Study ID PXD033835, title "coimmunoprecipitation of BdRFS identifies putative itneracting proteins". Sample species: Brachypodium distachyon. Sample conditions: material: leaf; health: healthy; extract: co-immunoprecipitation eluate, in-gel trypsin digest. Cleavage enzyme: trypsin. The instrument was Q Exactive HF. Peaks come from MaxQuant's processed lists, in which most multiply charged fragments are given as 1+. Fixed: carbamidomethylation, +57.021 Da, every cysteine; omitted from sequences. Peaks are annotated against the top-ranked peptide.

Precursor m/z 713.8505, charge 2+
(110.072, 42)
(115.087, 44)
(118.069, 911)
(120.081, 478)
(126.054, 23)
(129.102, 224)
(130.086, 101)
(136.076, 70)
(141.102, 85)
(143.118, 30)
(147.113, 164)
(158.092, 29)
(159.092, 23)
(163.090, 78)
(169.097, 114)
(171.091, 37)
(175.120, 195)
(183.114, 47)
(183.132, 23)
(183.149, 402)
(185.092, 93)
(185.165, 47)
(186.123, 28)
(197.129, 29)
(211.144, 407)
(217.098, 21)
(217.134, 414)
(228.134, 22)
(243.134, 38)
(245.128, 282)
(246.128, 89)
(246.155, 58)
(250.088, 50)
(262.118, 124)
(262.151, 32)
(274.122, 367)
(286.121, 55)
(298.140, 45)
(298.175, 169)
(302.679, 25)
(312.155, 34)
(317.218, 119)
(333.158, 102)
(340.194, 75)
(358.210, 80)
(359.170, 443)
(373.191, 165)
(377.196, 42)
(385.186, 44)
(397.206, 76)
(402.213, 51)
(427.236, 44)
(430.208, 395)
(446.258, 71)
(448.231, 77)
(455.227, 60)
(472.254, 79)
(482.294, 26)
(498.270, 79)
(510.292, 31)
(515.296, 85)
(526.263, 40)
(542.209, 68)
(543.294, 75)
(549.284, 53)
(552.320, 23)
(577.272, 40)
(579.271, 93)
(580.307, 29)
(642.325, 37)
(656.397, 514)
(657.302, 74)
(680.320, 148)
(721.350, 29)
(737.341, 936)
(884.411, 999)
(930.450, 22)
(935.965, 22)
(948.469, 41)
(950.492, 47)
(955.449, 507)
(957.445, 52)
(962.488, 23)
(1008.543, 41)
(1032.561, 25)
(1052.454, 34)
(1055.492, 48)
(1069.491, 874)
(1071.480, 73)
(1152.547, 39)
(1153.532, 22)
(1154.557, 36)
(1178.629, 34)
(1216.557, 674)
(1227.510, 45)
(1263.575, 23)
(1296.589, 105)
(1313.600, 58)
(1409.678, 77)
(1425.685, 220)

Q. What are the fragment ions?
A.
175.120,y1
246.155,y2
377.196,y3
448.231,y4
579.271,y5
680.320,y6
737.341,y7
884.411,y8
955.449,y9
1069.491,y10
1216.557,y11
1313.600,y12
657.302,y12^2
211.144,b2
358.210,b3
472.254,b4
543.294,b5
158.092,y1-NH3
1052.454,y10-NH3
1296.589,y12-NH3
455.227,b4-NH3
526.263,b5-NH3
183.149,a2
515.296,a5
217.134,internal PF-CO
245.128,internal PF
262.118,internal FN
274.122,internal AMA
333.158,internal FNA
359.170,internal PFN
430.208,internal PFNA
577.272,internal PFNAF
120.081,immonium F

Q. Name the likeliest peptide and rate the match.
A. LPFNAFGTMAMAR (prob. 0.99)

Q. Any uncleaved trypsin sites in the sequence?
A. None were missed.